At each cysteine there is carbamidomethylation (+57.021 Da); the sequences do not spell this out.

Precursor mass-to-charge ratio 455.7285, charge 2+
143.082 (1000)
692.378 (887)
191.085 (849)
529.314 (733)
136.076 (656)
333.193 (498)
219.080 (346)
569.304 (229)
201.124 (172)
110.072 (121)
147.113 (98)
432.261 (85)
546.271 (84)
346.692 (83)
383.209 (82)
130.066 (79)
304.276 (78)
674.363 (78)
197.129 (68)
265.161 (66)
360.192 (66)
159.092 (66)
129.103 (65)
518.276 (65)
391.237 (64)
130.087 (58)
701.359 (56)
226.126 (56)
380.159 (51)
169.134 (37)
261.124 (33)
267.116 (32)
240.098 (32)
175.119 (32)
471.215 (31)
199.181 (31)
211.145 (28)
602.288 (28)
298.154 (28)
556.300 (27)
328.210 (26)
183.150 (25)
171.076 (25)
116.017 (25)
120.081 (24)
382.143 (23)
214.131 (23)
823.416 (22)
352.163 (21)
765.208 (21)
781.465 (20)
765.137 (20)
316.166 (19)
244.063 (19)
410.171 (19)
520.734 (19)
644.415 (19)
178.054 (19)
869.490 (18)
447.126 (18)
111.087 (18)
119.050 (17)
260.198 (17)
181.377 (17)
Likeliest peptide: SMYPVWK (99%)
Molecular formula: C44H63N9O10S; Calculated mass: 909.4419 Da; Error: +0.6 ppm; Share of listed intensity explained: 64%; Backbone bonds with an ion: 6 of 6; Source protein: F-BAR and double SH3 domains protein 2 (FCHSD2, O94868); Position in protein: 82-88; Neutral mass: 909.442 Da; Order taken from the database: none
Assignments: 129.103 y1-H2O, 130.087 y1-NH3, 136.076 imm(Y), 147.113 y1, 159.092 imm(W), 169.134 int PV-CO, 191.085 a2, 197.129 int PV, 219.080 b2, 261.124 int YP, 265.161 y4^2, 316.166 y2-NH3, 333.193 y2, 346.692 y5^2, 360.192 int YPV, 382.143 b3, 383.209 int PVW, 432.261 y3, 529.314 y4, 546.271 int YPVW, 692.378 y5, 823.416 y6

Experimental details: The analysed material came from Homo sapiens. Sample conditions: strain: U2OS; material: cells; method: Q Exactive HF; fraction: F4. Proteins were subjected to digestion with trypsin. Fragmentation: HCD.